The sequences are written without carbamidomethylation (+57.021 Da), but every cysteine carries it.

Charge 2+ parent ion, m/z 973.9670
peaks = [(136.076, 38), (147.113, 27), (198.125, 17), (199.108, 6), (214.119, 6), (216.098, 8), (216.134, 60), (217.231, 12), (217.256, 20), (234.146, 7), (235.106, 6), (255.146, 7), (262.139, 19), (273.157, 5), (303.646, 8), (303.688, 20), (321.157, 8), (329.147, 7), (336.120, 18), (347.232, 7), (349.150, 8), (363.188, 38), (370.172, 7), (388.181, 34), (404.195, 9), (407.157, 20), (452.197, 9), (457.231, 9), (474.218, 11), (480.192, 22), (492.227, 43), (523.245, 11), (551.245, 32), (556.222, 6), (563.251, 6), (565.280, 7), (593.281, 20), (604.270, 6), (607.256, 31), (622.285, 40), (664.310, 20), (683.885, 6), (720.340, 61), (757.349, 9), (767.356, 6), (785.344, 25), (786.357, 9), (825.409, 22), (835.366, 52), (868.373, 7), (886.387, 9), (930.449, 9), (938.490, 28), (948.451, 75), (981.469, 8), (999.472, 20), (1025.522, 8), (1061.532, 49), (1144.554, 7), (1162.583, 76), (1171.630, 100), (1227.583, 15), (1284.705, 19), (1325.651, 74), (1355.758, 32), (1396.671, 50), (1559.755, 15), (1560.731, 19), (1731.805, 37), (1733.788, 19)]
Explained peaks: {"y10": 1162.583, "y8": 948.451, "y11": 1325.651, "y6": 720.340, "b2": 216.134, "y7": 835.366, "y12": 1396.671, "y9": 1061.532, "y4": 492.227, "b6": 622.285, "y3": 363.188, "imm. Y": 136.076, "y15": 1731.805, "b4": 388.181, "b5": 551.245, "y5": 607.256, "y1": 147.113, "b7": 785.344, "b9": 999.472, "int GDYA": 407.157, "y2": 262.139, "int GDY": 336.120, "b2-18": 198.125, "y13": 1559.755, "b11": 1227.583, "y4-18": 474.218, "int LDLD": 457.231, "b8": 886.387, "y16^2": 930.449, "a7": 757.349, "b9-18": 981.469, "b3-18": 255.146, "b4-18": 370.172, "b8-18": 868.373, "b2-17": 199.108, "int YA": 235.106, "b6-18": 604.270, "b3": 273.157}
Suggested sequence: SKGDYAYTILDLDETDK
Probability: 99%
Error: +1.9 ppm
Matched intensity: 68%
Bond coverage: 16 of 16
Source protein: D-3-phosphoglycerate dehydrogenase (IGS65_000500, A0AAX1K2S6)
Location: 351-367
Precursor neutral mass: 1945.919 Da
Order not shown by the fragments: none

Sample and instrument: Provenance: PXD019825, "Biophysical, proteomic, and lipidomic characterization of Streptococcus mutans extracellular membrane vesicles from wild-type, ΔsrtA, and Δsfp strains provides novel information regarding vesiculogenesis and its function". Species of origin: Streptococcus mutans serotype C. Peptides were generated by digestion with trypsin. Run on Q Exactive HF.